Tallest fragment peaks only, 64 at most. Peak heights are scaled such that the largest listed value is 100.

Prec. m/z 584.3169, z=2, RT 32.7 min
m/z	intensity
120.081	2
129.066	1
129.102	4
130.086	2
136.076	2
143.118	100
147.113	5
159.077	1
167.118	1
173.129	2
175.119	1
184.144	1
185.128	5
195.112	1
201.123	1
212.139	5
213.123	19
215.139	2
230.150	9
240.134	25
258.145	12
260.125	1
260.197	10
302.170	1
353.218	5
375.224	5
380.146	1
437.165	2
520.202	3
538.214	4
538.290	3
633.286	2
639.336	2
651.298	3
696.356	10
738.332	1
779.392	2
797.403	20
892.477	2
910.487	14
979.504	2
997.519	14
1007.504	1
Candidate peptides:
  (+57.02)-LSITGTYDLK | 80%
  none of these | 20%
Measured neutral mass: 1166.619 Da
Matched peaks: 143.118 = a1 | 240.134 = b2-H2O | 797.403 = y7 | 997.519 = y9 | 910.487 = y8 | 258.145 = b2 | 696.356 = y6 | 260.197 = y2 | 230.150 = a2 | 353.218 = b3-H2O | 375.224 = y3 | 147.113 = y1 | 129.102 = y1-H2O | 538.290 = y4 | 437.165 = internal GTYD | 136.076 = immonium Y | 173.129 = internal SI-CO | 130.086 = y1-NH3 | 979.504 = y9-H2O | 639.336 = y5 | 215.139 = internal IT | 779.392 = y7-H2O | 892.477 = y8-H2O | 260.125 = internal TGT | 380.146 = internal TYD | 302.170 = internal SIT | 201.123 = internal SI | 159.077 = internal TG

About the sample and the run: Biological source: Homo sapiens. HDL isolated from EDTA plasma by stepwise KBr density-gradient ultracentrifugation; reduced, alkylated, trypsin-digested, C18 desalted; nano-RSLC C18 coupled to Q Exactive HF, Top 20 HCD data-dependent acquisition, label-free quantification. Sample details: material: HDL from plasma; clinical group: hemodialysis, non-diabetic. Digestion of the proteins employed trypsin.